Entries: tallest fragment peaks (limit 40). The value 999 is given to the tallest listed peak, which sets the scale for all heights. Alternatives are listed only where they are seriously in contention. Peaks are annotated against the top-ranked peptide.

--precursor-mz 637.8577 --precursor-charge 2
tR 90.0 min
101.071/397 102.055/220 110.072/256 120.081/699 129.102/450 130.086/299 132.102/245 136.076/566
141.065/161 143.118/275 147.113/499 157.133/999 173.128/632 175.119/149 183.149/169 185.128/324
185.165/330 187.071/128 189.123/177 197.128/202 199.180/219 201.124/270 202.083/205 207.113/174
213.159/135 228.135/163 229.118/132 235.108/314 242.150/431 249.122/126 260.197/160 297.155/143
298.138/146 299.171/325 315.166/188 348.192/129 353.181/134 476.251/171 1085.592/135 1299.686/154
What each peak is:
101.07: immonium Q
132.10: y1
136.08: immonium Y
189.12: y2
207.11: a2
235.11: b2
299.17: y3-H2O
348.19: b3
476.25: b4
What it could be:
1) YALQLQQIQGL, favoured
Neutral mass: 1273.701 Da

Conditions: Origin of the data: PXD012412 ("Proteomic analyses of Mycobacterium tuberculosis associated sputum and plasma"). Species listed for the study: Mycobacterium tuberculosis and Homo sapiens. Recorded for this sample: extract: FASP tryptic digest. Peptides were generated by digestion with trypsin. Run on Q Exactive, fragmented with HCD.